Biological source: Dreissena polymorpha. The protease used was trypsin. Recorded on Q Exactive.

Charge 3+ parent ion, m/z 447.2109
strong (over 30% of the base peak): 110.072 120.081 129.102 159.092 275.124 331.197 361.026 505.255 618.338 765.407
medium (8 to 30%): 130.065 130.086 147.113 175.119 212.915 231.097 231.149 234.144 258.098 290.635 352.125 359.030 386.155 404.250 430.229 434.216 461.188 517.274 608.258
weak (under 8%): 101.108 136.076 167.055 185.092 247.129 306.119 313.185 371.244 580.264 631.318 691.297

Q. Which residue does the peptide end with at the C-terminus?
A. Lysine, K.

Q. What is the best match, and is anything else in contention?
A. HHEGFTNWPSK - 0.99

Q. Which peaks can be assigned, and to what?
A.
- K immonium, 101.108
- H immonium, 110.072
- F immonium, 120.081
- y1-H2O, 129.102
- y1-NH3, 130.086
- y1, 147.113
- W immonium, 159.092
- internal PS, 185.092
- b4++, 231.097
- y2, 234.144
- a2, 247.129
- b2, 275.124
- y3-H2O, 313.185
- y3, 331.197
- b3-H2O, 386.155
- b4, 461.188
- y4, 517.274
- a5, 580.264
- b5, 608.258
- y5, 631.318
- b6-H2O, 691.297
Probably mixed in: KFIAMAGR, 2+, precursor 447.25. Ions: y1 175.119, y4 434.216, y5 505.255, y6 618.338, y7 765.407